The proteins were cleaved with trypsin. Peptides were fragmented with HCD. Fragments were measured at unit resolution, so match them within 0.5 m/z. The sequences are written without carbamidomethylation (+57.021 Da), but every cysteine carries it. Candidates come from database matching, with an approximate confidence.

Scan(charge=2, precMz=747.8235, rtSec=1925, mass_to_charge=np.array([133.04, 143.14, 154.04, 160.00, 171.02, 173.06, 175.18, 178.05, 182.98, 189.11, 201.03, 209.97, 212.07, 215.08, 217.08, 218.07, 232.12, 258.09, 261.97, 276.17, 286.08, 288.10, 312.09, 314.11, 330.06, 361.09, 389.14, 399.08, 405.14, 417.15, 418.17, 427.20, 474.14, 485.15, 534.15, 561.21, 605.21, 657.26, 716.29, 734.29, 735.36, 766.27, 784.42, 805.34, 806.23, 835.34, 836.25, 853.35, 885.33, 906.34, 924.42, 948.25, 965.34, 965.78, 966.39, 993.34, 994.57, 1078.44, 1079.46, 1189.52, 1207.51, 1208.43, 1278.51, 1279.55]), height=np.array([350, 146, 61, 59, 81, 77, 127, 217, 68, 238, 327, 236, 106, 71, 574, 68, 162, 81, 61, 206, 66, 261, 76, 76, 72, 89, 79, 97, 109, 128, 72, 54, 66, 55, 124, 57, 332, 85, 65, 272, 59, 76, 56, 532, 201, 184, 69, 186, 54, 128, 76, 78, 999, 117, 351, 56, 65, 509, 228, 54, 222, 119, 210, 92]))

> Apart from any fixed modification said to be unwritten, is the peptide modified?
No.

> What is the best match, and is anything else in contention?
SEAELCAEAEETR - 0.99

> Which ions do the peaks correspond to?
175.18 = y1 | 189.11 = a2 | 217.08 = b2 | 258.09 = y2-18 | 276.17 = y2 | 288.10 = b3 | 389.14 = a4 | 399.08 = b4-18 | 405.14 = y3 | 417.15 = b4 | 474.14 = y8-18^2 | 534.15 = y4 | 605.21 = y5 | 716.29 = y6-18 | 734.29 = y6 | 735.36 = y6 13C | 805.34 = y7 | 806.23 = y7 13C | 948.25 = y8-17 | 965.34 = y8 | 1078.44 = y9 | 1079.46 = y9 13C | 1189.52 = y10-18 | 1207.51 = y10 | 1208.43 = y10 13C | 1278.51 = y11 | 1279.55 = y11 13C

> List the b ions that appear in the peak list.
b2, b3 and b4.

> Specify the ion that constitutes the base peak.
The ion at m/z 965.34 is y8, corresponding to the last 8 residues (CAEAEETR), charge 1+.